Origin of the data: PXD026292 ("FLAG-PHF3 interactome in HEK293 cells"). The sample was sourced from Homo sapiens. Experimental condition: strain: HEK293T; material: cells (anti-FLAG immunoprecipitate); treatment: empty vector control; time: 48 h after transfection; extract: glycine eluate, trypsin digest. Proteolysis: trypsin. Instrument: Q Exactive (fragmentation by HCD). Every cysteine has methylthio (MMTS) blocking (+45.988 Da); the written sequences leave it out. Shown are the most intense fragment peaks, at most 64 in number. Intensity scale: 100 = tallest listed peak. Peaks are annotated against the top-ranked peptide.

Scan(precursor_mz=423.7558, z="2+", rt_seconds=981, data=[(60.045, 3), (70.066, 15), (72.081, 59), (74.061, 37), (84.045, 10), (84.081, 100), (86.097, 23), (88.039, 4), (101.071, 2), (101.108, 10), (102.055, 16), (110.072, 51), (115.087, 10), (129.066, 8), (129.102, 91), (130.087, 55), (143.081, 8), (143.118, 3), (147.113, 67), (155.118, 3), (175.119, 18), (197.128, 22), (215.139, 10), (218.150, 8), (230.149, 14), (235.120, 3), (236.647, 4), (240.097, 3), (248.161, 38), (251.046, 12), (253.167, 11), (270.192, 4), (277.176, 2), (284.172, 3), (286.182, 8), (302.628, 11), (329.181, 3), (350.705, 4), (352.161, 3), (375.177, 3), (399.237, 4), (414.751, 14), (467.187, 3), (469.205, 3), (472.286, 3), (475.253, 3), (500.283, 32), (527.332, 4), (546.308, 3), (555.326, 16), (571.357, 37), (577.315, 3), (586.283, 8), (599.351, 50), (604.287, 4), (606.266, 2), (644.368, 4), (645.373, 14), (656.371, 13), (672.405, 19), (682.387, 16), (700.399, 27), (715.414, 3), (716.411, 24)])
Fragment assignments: y1 +K at 147.11, y2 +T at 248.16, y5 +ETV at 577.32, b2 +LR at 270.19, b3 +E at 399.24, b4 +T at 500.28, b5 +V at 599.35, b6 +T at 700.40, b6++ at 350.71, y1-H2O at 129.10, y1-NH3 at 130.09, y2-H2O at 230.15, y6-H2O at 715.41, b2-NH3 at 253.17, b6-H2O at 682.39, a4 at 472.29, a5 at 571.36, a6 at 672.41, p-H2O++ at 414.75, imm V at 72.08, imm T at 74.06, imm E-H2O at 84.05, imm K-NH3 at 84.08, imm L/I at 86.10, imm K at 101.11, imm E at 102.06
Candidates, best first:
1) LRETVTK, 98%
Chemical formula: C36H67N11O12; Monoisotopic mass: 845.4971 Da; Precursor error: -0.0 ppm; Bonds covered: 5 of 6; From protein: Condensin complex subunit 1 (NCAPD2, Q15021); Protein positions: 849-855; Taxon: Homo sapiens; Measured neutral mass: 845.497 Da; Stretches of unproven order: L1-R2